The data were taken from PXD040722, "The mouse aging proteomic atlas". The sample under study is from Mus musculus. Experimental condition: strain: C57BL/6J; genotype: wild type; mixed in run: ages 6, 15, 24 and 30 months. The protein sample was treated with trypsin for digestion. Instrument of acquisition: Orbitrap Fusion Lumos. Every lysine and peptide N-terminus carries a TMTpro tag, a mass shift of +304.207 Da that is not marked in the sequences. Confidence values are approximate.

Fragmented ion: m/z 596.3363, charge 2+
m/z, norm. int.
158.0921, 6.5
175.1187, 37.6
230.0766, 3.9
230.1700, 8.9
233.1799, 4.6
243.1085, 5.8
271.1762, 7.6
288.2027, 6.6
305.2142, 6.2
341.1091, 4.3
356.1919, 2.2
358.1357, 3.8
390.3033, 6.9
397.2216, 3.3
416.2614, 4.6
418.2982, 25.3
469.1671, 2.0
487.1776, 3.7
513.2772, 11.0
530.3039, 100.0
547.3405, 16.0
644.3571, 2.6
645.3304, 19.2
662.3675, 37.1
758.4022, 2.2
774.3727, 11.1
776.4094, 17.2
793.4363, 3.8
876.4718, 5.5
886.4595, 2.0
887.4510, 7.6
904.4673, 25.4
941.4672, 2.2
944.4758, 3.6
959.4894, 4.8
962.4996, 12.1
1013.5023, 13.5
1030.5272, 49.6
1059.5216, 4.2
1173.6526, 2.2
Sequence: IEDNQIR
Reliability: high, 99%
Chemical formula: C44[13C]7H87N13[15N]2O17
Monoisotopic mass: 1190.6580 Da
Explained intensity: 74%
Neutral mass: 1190.658 Da
What each peak is: y1-NH3+ = 158.0921; y1+ = 175.1187; int DN = 230.0766; int NQ = 243.1085; y2-NH3+ = 271.1762; y2+ = 288.2027; whole tag = 305.2142; int NQI = 356.1919; int DNQ = 358.1357; a1+ = 390.3033; y3+ = 416.2614; b1+ = 418.2982; int EDNQ = 487.1776; y4-NH3+ = 513.2772; y4+ = 530.3039; b2+ = 547.3405; b3-H2O+ = 644.3571; y5+ = 645.3304; b3+ = 662.3675; b4-H2O+ = 758.4022; y6+ = 774.3727; b4+ = 776.4094; a5+ = 876.4718; b5-H2O+ = 886.4595; b5+ = 904.4673